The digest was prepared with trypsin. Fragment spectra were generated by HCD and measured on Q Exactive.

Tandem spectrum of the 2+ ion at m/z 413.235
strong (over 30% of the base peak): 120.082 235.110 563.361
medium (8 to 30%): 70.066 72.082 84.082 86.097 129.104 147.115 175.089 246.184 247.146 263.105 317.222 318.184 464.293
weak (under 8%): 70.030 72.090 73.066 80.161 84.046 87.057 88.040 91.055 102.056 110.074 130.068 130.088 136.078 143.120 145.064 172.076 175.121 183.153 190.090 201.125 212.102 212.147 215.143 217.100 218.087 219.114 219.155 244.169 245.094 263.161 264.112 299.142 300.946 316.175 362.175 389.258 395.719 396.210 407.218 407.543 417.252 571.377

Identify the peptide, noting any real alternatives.
#1 DFVFAVK	98%

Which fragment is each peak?
imm. V: 72.082
imm. K-NH3: 84.082
a1: 88.040
imm. F: 120.082
y1-H2O: 129.104
y1-NH3: 130.088
y1: 147.115
int. FA: 219.114
a2: 235.110
b2-H2O: 245.094
y2: 246.184
int. FV: 247.146
b2: 263.105
y3: 317.222
int. VFA: 318.184
b3: 362.175
int. VFAV: 417.252
y4: 464.293
y5: 563.361

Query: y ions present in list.
y1, y2, y3, y4 and y5.